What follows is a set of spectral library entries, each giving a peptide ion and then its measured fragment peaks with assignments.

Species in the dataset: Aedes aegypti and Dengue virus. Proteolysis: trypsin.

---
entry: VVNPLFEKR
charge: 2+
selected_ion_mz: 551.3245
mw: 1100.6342
mass_to_charge: [84.045,84.081,86.097,87.056,88.040,101.071,102.055,110.071,112.087,115.087,116.071,120.081,129.065,129.102,130.086,133.043,136.075,141.102,147.112,158.092,159.112,169.096,169.133,171.149,173.128,175.118,183.148,184.108,185.164,187.106,197.128,199.143,201.124,211.143,212.102,214.118,226.118,235.120,242.149,244.092,244.164,258.145,265.117,283.139,292.128,303.212,310.176,313.186,325.186,368.153,395.234,398.166,432.256,443.741,452.256,519.286,579.322,590.306,692.408,703.392,730.379,789.458,886.475,903.500]
y: [25,61,100,17,5,13,15,40,6,7,6,28,8,65,20,9,47,14,29,6,18,16,6,94,5,46,16,5,8,9,8,56,7,10,7,12,5,7,6,6,8,6,11,5,8,22,6,14,8,8,35,11,10,12,12,15,34,15,15,6,7,99,12,55]
annotation: ["immonium E-H2O","immonium K-NH3","immonium L/I","immonium N",null,null,"immonium E",null,"immonium R-NH3",null,null,"immonium F",null,null,null,null,null,null,null,"y1-NH3",null,null,null,"a2",null,"y1","PL-CO internal","NP-CO internal",null,null,null,"b2",null,"PL internal","NP internal","VN internal",null,null,null,null,null,"EK internal",null,null,null,"y2",null,"b3","NPL internal",null,"y6 2+",null,"y3","y7-NH3 2+","y7 2+",null,"y4",null,"y5",null,null,"y6","y7-NH3","y7"]
Probability: 0.99

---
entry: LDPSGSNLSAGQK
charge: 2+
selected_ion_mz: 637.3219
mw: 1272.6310
mass_to_charge: [97.458,101.071,102.055,110.071,115.086,116.071,120.081,129.102,130.086,136.076,147.112,157.097,167.080,169.096,175.118,183.112,185.092,195.089,195.112,199.107,201.123,213.087,224.102,226.064,228.136,229.118,258.144,275.171,286.185,297.154,303.213,311.138,329.143,332.192,359.136,403.229,490.262,514.262,523.266,603.341,675.342,698.902,717.389,804.407,805.400,861.441,918.429,919.412,930.463,948.471,958.450,1027.482,1045.520]
y: [4,11,11,31,4,5,3,70,13,3,20,39,5,5,30,6,41,4,3,4,21,5,3,17,3,17,4,3,4,3,39,3,5,20,3,14,37,11,86,15,4,3,18,17,4,61,4,5,5,100,5,4,29]
annotation: [null,"immonium Q",null,null,null,null,null,"y1-H2O","y1-NH3",null,"y1","PS-CO internal","PS-H2O internal",null,null,null,"PS internal",null,null,null,"a2","DP internal",null,null,"NL internal","b2","y2-NH3","y2",null,null,null,null,"PSGS internal","y3",null,"y4","y5","y11-H2O 2+","y11 2+","y6",null,null,"y7",null,null,"y9",null,null,"y10-H2O","y10",null,null,"y11"]
Probability: 0.99

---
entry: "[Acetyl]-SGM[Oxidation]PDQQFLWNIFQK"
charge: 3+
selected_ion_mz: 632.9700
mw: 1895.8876
mass_to_charge: [132.080,136.075,143.117,147.112,159.091,169.060,187.069,187.143,199.180,201.122,205.062,213.085,225.158,227.174,230.112,242.112,258.143,272.173,275.170,276.132,284.101,301.128,316.094,334.105,336.191,341.144,414.211,422.238,469.205,535.321,557.369,616.266,649.361,656.441,769.524,835.441,837.439,871.440,929.242,948.526,1039.657,1095.581]
y: [12,33,17,53,84,47,9,20,51,9,9,16,35,16,16,52,38,9,14,19,12,20,34,34,14,68,36,44,64,13,11,13,46,18,47,100,11,11,11,35,43,12]
annotation: [null,null,null,"y1","immonium W","b2-H2O","b2",null,null,null,"GM[Oxidation] internal","PD internal",null,null,null,null,"y2-NH3",null,"y2","QF internal",null,"WN internal","b3-H2O","b3",null,"PDQ internal","LWN internal","y3","PDQQ internal","y4",null,"PDQQF internal","y5",null,null,"y6",null,null,null,"y7",null,null]
Probability: 0.99